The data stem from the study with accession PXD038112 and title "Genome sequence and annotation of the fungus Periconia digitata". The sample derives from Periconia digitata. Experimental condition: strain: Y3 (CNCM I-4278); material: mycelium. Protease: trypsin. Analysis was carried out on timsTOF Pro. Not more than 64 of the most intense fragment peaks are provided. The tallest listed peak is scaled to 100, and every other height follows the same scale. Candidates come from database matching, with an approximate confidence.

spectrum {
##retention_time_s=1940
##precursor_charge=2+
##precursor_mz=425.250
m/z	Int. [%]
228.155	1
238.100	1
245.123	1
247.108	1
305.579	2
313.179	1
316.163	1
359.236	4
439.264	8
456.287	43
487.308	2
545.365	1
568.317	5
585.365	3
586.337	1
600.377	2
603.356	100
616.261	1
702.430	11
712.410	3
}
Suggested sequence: FVFPALR (99%)
Elemental formula: C43H64N10O8
Calculated monoisotopic mass: 848.4909 Da
Share of listed intensity explained: 87%
Bond coverage: 4 of 6
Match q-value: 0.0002
Stretches of unproven order: A5-R7
Explained peaks: 316.16: internal-FPA | 359.24: y3 | 439.26: y4-NH3 | 456.29: y4 | 586.34: y5-NH3 | 603.36: y5 | 702.43: y6